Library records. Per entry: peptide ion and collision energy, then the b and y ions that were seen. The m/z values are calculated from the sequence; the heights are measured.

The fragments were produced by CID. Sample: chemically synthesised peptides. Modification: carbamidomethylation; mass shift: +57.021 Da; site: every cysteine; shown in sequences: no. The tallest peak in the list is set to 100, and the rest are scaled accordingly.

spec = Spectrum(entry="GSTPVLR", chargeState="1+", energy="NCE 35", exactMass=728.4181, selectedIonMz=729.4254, mass_to_charge=[484.324,442.230,555.314,585.372,288.203,387.271,246.108,343.161,672.404], rel_int=[100,19,19,15,9,4,3,3,1], ann=["y4","b5","b6","y5","y2","y3","b3","b4","y6"])

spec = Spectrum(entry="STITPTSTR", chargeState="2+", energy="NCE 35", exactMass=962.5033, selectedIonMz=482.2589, mass_to_charge=[561.299,662.347,403.219,775.431,464.246,388.219,281.153,189.087,302.171,175.119,331.677,789.399,438.743,500.271,688.351,276.167,363.199,601.319], rel_int=[100,64,56,31,19,18,11,10,6,4,4,4,2,2,2,1,1,1], ann=["y5","y6","b4","y7","y4","y7^2+","y5^2+","b2","b3","y1","y6^2+","b8","y8^2+","b5","b7","y2","y3","b6"])

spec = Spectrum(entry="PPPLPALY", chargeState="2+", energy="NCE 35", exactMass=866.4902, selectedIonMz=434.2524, mass_to_charge=[686.424,182.081,463.255,573.340,405.250,295.165,770.445], rel_int=[100,44,18,18,16,11,3], ann=["b7","y1","y4","b6","b4","y2","y7"])

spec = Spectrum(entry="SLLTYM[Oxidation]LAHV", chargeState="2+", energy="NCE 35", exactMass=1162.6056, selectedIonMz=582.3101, mass_to_charge=[482.252,523.771,850.413,749.365,963.497,255.145,909.475,201.123,314.207,415.255,439.266,326.182,725.354,838.438,1046.534,538.794,425.710,375.186], rel_int=[100,77,76,58,56,31,28,23,20,20,16,10,10,8,4,3,2,1], ann=["y8^2+","b9^2+","y7","y6","y8","y2","b8","b2","b3","b4","y4","y3","b6","b7","b9","y9^2+","y7^2+","y6^2+"])

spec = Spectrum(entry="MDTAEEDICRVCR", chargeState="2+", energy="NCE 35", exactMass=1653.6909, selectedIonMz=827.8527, mass_to_charge=[704.819,432.221,863.434,554.255,792.272,489.734,434.218,654.295,335.150,548.202,677.245,750.350,762.333,1221.487,1480.587,348.122,611.247,978.461,1320.556], rel_int=[100,20,14,10,7,6,3,3,2,2,2,2,2,2,2,1,1,1,1], ann=["y11^2+","y6^2+","y6","y8^2+","b7","y7^2+","y3","y10^2+","y2","b5","b6","y5","y12^2+","b10","b12","b3","b10^2+","y7","b11"])

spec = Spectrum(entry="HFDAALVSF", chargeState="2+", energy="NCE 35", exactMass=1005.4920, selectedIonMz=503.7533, mass_to_charge=[754.388,253.118,421.214,655.320,841.420,377.698,166.086,352.187,465.271,542.236,471.199], rel_int=[100,65,54,22,22,19,15,12,3,3,1], ann=["b7","y2","b8^2+","b6","b8","b7^2+","y1","y3","y4","b5","b4"])

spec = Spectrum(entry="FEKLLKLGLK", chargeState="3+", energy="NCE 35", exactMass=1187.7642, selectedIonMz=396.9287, mass_to_charge=[456.834,430.302,521.837,631.381,317.218,277.118,436.784,380.242,518.297,558.397,147.113,279.702,784.565,215.655,336.244,671.481,260.197,405.213,465.295,759.476,316.194], rel_int=[100,75,66,35,34,28,21,20,17,16,14,9,9,8,7,6,5,4,4,4,3], ann=["y8^2+","y4","b9^2+","b5","y3","b2","b7^2+","b6^2+","b4","y5","y1","y5^2+","y7","y4^2+","y6^2+","y6","y2","b3","b8^2+","b6","b5^2+"])

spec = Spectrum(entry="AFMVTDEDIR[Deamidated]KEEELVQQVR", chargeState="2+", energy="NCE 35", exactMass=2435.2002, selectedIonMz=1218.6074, mass_to_charge=[1257.680,1022.450,1129.585,1000.542,530.305,909.366,629.373,742.457,871.500,665.296,886.463,1179.535,449.222,794.339,1414.765,1527.849,402.246,994.500,1131.552,1906.910,350.153,550.269,1044.034,1109.555,1694.758], rel_int=[100,30,25,14,13,13,12,12,12,4,4,4,3,3,3,3,2,2,2,2,1,1,1,1,1], ann=["y10","b9","y9","y8","y4","b8","y5","y6","y7","b6","y14^2+","b10","b4","b7","y11","y12","y3","y16^2+","b19^2+","b16","b3","b5","y17^2+","y18^2+","b14"])

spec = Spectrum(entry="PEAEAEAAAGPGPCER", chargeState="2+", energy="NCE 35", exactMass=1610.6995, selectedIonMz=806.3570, mass_to_charge=[772.341,715.319,843.378,840.373,914.415,985.452,897.395,769.336,1114.495,698.299,561.245,627.262,1185.532,427.182,498.219,298.140,1385.611,1051.469,1437.595,618.266,1314.574,693.309], rel_int=[100,64,52,35,34,30,27,22,17,14,10,10,10,8,7,6,5,4,4,3,3,1], ann=["y7","y6","y8","b9","y9","y10","b10","b8","y11","b7","y4","b6","y12","b4","b5","b3","y14","b12","b15","y5","y13","y14^2+"])

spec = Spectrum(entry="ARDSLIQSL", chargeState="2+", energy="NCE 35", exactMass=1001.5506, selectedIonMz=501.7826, mass_to_charge=[784.431,656.373,436.235,219.134,347.193,543.289,460.277,392.719,871.463,775.420,228.146], rel_int=[100,76,68,54,38,19,14,11,11,3,1], ann=["b7","b6","b8^2+","y2","y3","b5","y4","b7^2+","b8","y7","b2"])

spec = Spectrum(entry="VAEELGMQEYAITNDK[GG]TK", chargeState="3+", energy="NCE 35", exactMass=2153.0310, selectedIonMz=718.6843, mass_to_charge=[806.885,863.427,542.282,820.416,927.949,778.375,1027.989,410.712,429.198,933.500,490.298,605.325,648.825,987.445,1004.537,1221.546,300.155,467.254,599.304,502.772,584.304,858.403,1150.509], rel_int=[100,18,10,10,9,6,5,4,4,4,3,3,3,3,3,3,2,2,2,1,1,1,1], ann=["y13^2+","y14^2+","b5","y6","y15^2+","y12^2+","y17^2+","y6^2+","b4","y7","y3","y4","y10^2+","b9","y8","b11","b3","y7^2+","b6","y8^2+","y9^2+","b8","b10"])